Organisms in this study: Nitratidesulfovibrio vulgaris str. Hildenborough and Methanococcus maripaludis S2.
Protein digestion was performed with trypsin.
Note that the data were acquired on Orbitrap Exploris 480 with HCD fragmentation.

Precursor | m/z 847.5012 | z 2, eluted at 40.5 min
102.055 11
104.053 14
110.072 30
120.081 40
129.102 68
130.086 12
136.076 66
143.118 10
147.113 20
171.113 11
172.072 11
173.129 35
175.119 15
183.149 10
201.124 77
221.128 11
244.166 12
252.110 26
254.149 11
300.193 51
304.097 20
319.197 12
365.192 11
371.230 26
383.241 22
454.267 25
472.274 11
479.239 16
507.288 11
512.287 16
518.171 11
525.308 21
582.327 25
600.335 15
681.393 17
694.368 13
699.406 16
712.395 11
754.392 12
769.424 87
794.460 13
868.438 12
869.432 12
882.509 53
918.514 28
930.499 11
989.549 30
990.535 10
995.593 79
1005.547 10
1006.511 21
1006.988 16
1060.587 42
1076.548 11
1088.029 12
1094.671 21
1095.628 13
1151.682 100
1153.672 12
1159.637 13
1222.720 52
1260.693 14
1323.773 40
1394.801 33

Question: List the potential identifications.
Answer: SLVATAGVLLGTVEHVK (99%)

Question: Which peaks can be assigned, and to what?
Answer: immonium E at 102.055, immonium H at 110.072, y1-H2O at 129.102, y1-NH3 at 130.086, internal-VA-CO at 143.118, y1 at 147.113, internal-VA at 171.113, a2 at 173.129, b2 at 201.124, b3 at 300.193, b4 at 371.230, y3 at 383.241, b5-H2O at 454.267, b5 at 472.274, y4 at 512.287, b6-H2O at 525.308, b7-H2O at 582.327, b7 at 600.335, b8-H2O at 681.393, b8 at 699.406, y6 at 712.395, y7 at 769.424, y8 at 882.509, y9 at 995.593, y10 at 1094.671, y11 at 1151.682, y12 at 1222.720, y13 at 1323.773, y14 at 1394.801

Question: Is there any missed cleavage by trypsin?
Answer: Count: 0.

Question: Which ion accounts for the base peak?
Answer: m/z 1151.682, ion y11, the last 11 residues (GVLLGTVEHVK), charge 1+.

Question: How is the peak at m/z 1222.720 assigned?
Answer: mz=1222.720; ion=y12; description=the last 12 residues (AGVLLGTVEHVK), charge 1+